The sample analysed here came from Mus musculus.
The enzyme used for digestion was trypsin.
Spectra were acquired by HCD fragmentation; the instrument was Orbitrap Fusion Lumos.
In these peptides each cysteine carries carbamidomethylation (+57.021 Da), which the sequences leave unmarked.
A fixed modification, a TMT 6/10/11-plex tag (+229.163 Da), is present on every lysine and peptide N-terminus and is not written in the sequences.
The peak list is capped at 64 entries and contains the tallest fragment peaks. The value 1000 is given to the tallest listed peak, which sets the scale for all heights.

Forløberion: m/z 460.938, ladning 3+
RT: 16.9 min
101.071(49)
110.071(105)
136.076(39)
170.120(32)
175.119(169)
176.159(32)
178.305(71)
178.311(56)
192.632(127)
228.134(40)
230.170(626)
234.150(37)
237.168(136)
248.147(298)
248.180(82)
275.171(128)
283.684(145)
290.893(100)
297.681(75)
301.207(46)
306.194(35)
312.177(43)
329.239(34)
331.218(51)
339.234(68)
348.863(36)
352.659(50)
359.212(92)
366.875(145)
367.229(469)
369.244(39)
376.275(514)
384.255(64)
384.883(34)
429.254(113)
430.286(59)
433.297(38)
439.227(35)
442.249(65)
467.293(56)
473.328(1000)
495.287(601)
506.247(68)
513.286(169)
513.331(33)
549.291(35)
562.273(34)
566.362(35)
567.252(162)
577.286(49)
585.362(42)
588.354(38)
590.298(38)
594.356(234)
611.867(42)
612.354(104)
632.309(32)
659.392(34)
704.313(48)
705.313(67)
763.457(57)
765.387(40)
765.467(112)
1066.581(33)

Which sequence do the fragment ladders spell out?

Precursor at m/z 460.938 and 3+, hence neutral mass 1379.792 Da.

In the y series, reading runs from the C-terminus and begins at water plus a proton (19.018):
y1 376.275: +357.257 = K(+229.16)
y2 473.328: +97.053 = P
y3 588.354: +115.026 = D
y4 659.392: +71.038 = A
Interval from the last y ion to the full peptide (MH+): 721.41 = a gap that this step does not resolve

Start at 1.007 (a proton) and follow the b series from the N-terminus:
b1 367.229: +366.222 = H with the terminal +229.16
b2 495.287: +128.058 = Q
b3 594.356: +99.069 = V

From b 594.356, y 659.392 and the neutral mass: 128.06 = Q

Assigned peptide HQVQADPK, theoretical mass 1379.793 Da.

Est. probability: 0.99
Annotated peaks:
376.275 y1
473.328 y2
237.168 y2++
588.354 y3
659.392 y4
367.229 b1
495.287 b2
248.147 b2++
594.356 b3
297.681 b3++
339.234 a1
467.293 a2
566.362 a3
228.134 int. QV
101.071 immonium Q
110.071 immonium H
230.170 whole tag